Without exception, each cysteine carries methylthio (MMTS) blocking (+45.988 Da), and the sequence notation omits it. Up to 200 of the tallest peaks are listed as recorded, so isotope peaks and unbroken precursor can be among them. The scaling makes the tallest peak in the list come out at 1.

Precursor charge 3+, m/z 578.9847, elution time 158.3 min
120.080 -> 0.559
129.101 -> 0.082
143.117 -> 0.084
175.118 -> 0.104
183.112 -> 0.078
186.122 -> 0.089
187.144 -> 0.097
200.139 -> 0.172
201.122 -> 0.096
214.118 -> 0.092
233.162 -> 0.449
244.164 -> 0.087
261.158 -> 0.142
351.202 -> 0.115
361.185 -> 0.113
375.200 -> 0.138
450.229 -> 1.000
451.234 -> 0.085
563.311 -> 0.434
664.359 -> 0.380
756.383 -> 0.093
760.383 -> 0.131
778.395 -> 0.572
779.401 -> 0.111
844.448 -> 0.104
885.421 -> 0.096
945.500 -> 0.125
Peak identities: y1 +R 175.118; y4 +SST 450.229; y5 +I 563.311; y6 +T 664.359; y7 +N 778.395; b2 +IF 261.158; b3 +N 375.200; b8 844.448; y9-NH3 945.500; b7-NH3 756.383; a2 233.162; int. IS-H2O 183.112; int. NV-CO 186.122; int. IS 201.122; int. NV 214.118; int. FNV 361.185; immonium F 120.080; y4 isotope 451.234; y7 isotope 779.401
Best match: IFNVAVEALNTISSTR
Match probability: 99%
Alternatives: none in contention
Elemental formula: C76H127N21O25
Mass error: +0.6 ppm
Cleavages seen: 8 of 15
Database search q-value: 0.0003
Organism: Saccharomyces cerevisiae
Precursor neutral mass: 1733.932 Da

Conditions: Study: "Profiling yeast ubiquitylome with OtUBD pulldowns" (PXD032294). The specimen is from Saccharomyces cerevisiae. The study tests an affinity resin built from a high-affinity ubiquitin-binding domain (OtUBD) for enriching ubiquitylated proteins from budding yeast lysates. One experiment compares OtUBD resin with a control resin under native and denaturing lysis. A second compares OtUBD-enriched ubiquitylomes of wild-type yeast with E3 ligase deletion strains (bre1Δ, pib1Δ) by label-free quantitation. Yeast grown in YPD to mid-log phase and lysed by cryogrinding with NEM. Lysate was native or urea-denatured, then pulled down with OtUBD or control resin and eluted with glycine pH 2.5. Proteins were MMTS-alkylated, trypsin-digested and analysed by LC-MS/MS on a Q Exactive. Recorded for this sample: material: whole cell lysate, affinity pulldown eluate; medium: YPD; time: mid-exponential phase. The digest was prepared with trypsin. The data come from Q Exactive.